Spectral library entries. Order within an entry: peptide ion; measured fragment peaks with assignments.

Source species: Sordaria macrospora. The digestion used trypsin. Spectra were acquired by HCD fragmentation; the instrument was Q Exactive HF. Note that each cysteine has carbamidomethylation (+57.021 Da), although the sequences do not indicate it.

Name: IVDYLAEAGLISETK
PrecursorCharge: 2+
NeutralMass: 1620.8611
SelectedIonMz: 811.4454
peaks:
(120.08,18)
(129.10,10) y1-H2O
(136.08,52) imm Y
(143.12,11)
(147.11,15) y1
(160.97,10)
(167.82,9)
(175.09,18)
(185.13,9)
(185.16,75) a2
(199.18,64)
(201.12,9)
(204.13,10)
(207.11,11)
(213.16,52) b2
(222.40,21)
(222.42,9)
(227.18,94)
(235.11,19)
(248.16,13) y2
(249.16,30)
(251.10,20)
(272.13,10) int. AEA
(277.16,16)
(279.10,16)
(298.21,69)
(305.05,17)
(328.19,100) b3
(343.16,10)
(348.19,47) int. YLA
(376.19,12)
(378.16,9) int. VDY
(392.18,45) int. DYL
(433.28,14)
(442.23,9)
(463.26,10)
(464.24,71) y4
(491.28,38)
(555.31,13)
(577.31,18) y5
(606.31,68)
(705.38,18)
(724.42,9)
(739.34,10)
(747.42,47) y7
(751.48,13)
(761.85,11)
(776.41,33)
(818.45,43) y8
(832.43,10)
(947.50,47) y9
(948.48,9)
(990.49,9)
(1018.55,78) y10
(1019.53,49)
(1047.53,67)
(1103.57,10)
(1131.62,41) y11
(1160.61,32)
(1295.68,10)
(1315.13,9)
(1323.67,13)
(1353.07,17)
(1409.70,32) y13
P(correct): 0.90

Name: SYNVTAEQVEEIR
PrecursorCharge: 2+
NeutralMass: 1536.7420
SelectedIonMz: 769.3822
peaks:
(122.83,4)
(129.10,17)
(136.08,16) imm Y
(151.94,5)
(175.12,19) y1
(186.12,24) int. NV-CO
(201.12,4) int. VT
(214.12,6) int. NV
(223.11,75) a2
(223.41,5)
(251.10,36) b2
(278.11,8) int. YN
(283.81,5)
(288.20,20) y2
(305.10,6)
(348.20,4)
(365.15,39) b3
(417.25,8) y3
(464.22,5) b4
(546.29,8) y4
(645.35,9) y5
(773.42,9) y6
(902.46,25) y7
(903.47,5)
(973.50,45) y8
(1074.54,100) y9
(1173.60,19) y10
(1212.35,5)
(1287.66,10) y11
(1355.08,8)
P(correct): 0.99

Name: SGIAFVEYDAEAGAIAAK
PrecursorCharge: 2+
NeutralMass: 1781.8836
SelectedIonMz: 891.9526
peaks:
(129.10,13) y1-H2O
(136.08,8) imm Y
(145.06,7) b2
(147.11,11) y1
(162.04,6)
(187.22,6)
(191.12,20) int. AF-CO
(213.12,7)
(218.15,11) y2
(219.11,29) int. AF
(219.15,12) int. FV-CO
(229.12,6) int. VE
(230.15,9) a3
(242.15,10) int. GIA
(247.11,12)
(247.14,7) int. FV
(258.14,100) b3
(277.23,6)
(289.19,34) y3
(301.19,9) a4
(311.17,8) b4-H2O
(313.18,9) int. AGAI
(318.18,6) int. AFV
(329.18,57) b4
(332.20,5) int. IAF
(345.15,9)
(347.48,5)
(360.19,13)
(363.17,10)
(383.23,6)
(386.24,7)
(402.27,22) y4
(430.24,5)
(431.23,10)
(448.25,31) a5
(458.24,6) b5-H2O
(459.23,7)
(473.31,6) y5
(476.25,30) b5
(530.33,27) y6
(548.33,5)
(575.32,7) b6
(601.37,36) y7
(631.63,6)
(704.36,6) b7
(730.42,7) y8
(801.44,31) y9
(807.32,7)
(835.34,7)
(906.39,8)
(916.47,42) y10
(1079.54,65) y11
(1080.56,10)
(1189.60,6)
(1190.55,10) y12-H2O
(1208.58,85) y12
(1219.63,6)
(1307.66,50) y13
(1308.65,13)
(1454.70,30) y14
(1525.76,10) y15
P(correct): 0.99